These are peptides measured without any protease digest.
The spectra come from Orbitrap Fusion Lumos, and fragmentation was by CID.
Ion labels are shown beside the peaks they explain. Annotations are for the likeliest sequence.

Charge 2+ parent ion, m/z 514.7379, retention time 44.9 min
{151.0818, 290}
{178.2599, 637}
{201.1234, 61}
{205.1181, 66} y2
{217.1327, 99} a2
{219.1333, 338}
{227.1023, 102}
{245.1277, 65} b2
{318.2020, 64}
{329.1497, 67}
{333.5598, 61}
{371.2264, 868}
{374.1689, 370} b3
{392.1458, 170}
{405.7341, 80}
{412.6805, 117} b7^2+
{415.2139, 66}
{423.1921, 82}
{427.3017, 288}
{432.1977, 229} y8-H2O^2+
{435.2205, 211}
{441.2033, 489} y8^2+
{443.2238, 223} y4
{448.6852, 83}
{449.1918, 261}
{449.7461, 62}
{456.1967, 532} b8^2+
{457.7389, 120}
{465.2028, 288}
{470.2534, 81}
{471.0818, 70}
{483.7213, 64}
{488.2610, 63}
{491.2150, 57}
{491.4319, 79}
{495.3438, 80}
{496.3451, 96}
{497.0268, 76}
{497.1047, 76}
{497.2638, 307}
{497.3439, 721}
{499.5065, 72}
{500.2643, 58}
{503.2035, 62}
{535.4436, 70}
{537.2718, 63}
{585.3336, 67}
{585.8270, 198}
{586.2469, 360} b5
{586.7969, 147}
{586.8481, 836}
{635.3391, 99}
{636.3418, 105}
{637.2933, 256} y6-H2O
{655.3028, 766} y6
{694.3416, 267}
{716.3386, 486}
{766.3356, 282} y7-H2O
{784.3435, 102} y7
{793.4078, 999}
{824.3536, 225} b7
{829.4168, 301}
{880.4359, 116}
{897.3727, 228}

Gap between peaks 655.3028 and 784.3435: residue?
That is a gap of 129.0407, so it matches glutamate (E) (residue mass 129.0426).

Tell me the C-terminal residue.
V (valine).

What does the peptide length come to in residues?
9 residues.

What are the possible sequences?
FPEPDTHSV
Probability correct: 99%